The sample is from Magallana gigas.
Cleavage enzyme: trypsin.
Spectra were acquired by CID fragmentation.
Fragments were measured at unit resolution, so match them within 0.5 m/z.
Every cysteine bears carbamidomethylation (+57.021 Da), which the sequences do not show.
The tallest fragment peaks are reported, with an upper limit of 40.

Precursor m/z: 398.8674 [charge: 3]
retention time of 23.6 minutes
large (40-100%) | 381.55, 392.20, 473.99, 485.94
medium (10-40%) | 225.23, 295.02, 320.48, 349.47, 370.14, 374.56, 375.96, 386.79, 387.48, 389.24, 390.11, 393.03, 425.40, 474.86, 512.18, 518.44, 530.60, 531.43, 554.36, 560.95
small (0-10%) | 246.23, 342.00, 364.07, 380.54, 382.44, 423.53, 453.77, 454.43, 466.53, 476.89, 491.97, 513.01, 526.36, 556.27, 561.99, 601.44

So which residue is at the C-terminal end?
Arginine, symbol R.

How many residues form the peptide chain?
The peptide is 10 residues long.

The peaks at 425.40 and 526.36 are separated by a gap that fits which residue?
The separation is 100.96, consistent with threonine (T) at residue mass 101.05.

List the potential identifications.
SHSEDLTHIR
Est. probability: 0.99

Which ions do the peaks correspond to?
b_2: 225.23
y_5++: 320.48
y_3: 425.40
b_8++: 454.43
y_8-H2O++: 476.89
y_8++: 485.94
y_4: 526.36
y_9++: 554.36
b_5: 556.27

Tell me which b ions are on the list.
b2, b5 and b8.